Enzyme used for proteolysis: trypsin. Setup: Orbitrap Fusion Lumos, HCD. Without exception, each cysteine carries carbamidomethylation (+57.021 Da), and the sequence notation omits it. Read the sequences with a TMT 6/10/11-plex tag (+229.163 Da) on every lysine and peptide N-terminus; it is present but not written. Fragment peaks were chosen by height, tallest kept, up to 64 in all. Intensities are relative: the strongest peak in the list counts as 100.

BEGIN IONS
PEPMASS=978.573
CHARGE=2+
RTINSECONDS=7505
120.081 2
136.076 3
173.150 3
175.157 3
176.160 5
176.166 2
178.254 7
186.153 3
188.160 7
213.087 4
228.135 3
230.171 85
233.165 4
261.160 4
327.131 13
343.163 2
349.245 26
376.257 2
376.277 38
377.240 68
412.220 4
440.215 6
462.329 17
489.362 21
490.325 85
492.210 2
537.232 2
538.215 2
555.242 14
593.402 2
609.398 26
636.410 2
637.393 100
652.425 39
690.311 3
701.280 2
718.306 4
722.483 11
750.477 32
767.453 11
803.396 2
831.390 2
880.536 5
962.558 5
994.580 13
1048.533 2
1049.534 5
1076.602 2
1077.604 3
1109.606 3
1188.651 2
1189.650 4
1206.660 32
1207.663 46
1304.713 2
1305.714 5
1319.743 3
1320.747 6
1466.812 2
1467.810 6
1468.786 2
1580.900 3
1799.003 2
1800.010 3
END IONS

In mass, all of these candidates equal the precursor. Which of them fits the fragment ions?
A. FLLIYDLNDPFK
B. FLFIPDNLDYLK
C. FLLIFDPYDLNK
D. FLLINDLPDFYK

It is B, FLFIPDNLDYLK.

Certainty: 0.99
Marked peaks:
376.277 → y1
489.362 → y2
652.425 → y3
767.453 → y4
880.536 → y5
994.580 → y6
1109.606 → y7
1206.660 → y8
1319.743 → y9
1466.812 → y10
377.240 → b1
490.325 → b2
637.393 → b3
750.477 → b4
962.558 → b6
1076.602 → b7
1304.713 → b9
1188.651 → y8-H2O
349.245 → a1
462.329 → a2
609.398 → a3
722.483 → a4
213.087 → int. PD
228.135 → int. NL
233.165 → int. LF-CO
261.160 → int. LF
327.131 → int. PDN
343.163 → int. DNL
440.215 → int. IPDN
555.242 → int. PDNLD
718.306 → int. PDNLDY
120.081 → F immonium
136.076 → Y immonium
230.171 → whole tag
1207.663 → y8 isotope